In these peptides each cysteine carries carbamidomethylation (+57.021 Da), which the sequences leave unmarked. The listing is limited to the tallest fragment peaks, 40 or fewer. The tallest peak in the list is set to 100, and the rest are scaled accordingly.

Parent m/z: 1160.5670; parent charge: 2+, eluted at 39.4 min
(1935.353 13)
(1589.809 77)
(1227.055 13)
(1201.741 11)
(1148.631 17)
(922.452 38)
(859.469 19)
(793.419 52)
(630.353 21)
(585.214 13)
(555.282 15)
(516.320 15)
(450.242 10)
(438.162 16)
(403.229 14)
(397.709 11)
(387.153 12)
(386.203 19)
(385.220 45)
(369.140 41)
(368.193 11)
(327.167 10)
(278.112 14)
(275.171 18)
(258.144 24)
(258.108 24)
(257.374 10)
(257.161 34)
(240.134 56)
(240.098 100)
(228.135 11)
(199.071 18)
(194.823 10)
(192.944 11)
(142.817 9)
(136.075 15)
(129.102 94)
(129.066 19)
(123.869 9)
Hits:
* EQESEKPSQELLEYNIQQK	99%
Modified residues: none; Elemental formula: C99H158N26O38; Protein: A-kinase anchor protein 9 (AKAP9, Q99996); Position in protein: 3111-3129; Species: Homo sapiens; Stretches of unproven order: E1-Q2, S4-E5, P7-E10, Q18-K19
Peak labels: 240.098 [b2-H2O+], 129.102 [y1-H2O+], 1589.809 [y13+], 793.419 [y6+], 385.220 [y3-H2O+], 369.140 [b3-H2O+], 922.452 [y7+], 257.161 [y2-H2O+], 258.108 [b2+], 258.144 [y2-NH3+], 630.353 [y5+], 386.203 [y3-NH3+], 859.469 [y14++], 275.171 [y2+], 1148.631 [y9+], 136.075 [Y immonium], 516.320 [y4+], 278.112 [int YN], 403.229 [y3+], 585.214 [b5-H2O+], 387.153 [b3+], 228.135 [int NI]

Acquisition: Species sampled: Homo sapiens. Sample details: material: purified centrosomes; extract: centrosome fraction; method: nanoLC-MS/MS, Q Exactive. Digestion of the proteins employed trypsin. How were the ions fragmented? By HCD.